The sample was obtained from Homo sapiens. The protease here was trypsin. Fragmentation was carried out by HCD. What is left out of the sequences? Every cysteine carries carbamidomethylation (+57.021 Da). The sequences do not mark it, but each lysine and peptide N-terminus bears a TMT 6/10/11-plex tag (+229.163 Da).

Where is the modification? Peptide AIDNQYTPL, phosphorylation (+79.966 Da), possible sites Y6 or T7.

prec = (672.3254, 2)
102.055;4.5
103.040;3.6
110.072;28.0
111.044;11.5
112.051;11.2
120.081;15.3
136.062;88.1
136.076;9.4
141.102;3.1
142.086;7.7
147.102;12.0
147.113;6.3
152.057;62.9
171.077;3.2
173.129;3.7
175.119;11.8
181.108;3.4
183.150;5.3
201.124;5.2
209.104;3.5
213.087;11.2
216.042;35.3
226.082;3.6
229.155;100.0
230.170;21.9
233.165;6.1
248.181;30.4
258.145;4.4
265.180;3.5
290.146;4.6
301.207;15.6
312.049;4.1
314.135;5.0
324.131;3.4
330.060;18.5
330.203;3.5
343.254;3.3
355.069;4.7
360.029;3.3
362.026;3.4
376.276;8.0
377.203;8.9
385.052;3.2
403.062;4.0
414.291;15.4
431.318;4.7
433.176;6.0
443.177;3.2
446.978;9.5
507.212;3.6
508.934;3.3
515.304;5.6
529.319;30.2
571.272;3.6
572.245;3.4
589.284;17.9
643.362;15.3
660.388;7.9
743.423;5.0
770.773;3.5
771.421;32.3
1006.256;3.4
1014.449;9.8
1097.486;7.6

y3 at 330.203 and b6 at 1014.449 can be explained by Y6 but not by T7. Modified at Y6: AIDNQY[+79.9663]TPL.

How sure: very high
What each peak is: 229.16 -> y2 | 330.20 -> y3 | 301.21 -> b1 | 414.29 -> b2 | 529.32 -> b3 | 643.36 -> b4 | 771.42 -> b5 | 1014.45 -> b6 | 1097.49 -> b7-H2O | 743.42 -> a5 | 136.08 -> imm Y | 216.04 -> imm Y(ph) | 230.17 -> tag ion